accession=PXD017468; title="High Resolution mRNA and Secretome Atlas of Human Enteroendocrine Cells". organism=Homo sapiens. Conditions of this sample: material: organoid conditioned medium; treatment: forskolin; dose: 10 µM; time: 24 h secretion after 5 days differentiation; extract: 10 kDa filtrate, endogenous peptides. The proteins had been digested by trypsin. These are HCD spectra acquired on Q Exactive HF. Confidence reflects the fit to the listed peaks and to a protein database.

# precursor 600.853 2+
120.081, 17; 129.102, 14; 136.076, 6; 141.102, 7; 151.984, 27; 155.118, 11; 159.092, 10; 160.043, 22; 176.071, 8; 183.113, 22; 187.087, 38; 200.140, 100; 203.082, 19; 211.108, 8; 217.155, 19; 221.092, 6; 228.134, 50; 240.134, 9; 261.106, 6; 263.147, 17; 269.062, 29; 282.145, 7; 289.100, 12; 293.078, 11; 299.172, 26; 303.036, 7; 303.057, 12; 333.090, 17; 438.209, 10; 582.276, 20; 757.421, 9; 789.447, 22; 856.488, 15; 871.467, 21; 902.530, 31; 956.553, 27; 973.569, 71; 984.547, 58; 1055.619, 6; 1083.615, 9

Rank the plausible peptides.
NLALSRESLVV
Estimated confidence: confident, 99%

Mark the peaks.
200.14 [a2] | 211.11 [b2-NH3] | 217.16 [y2] | 228.13 [b2] | 282.15 [b3-NH3] | 299.17 [b3] | 789.45 [y7] | 871.47 [b8] | 902.53 [y8] | 956.55 [a9] | 973.57 [y9] | 984.55 [b9] | 1055.62 [a10] | 1083.62 [b10]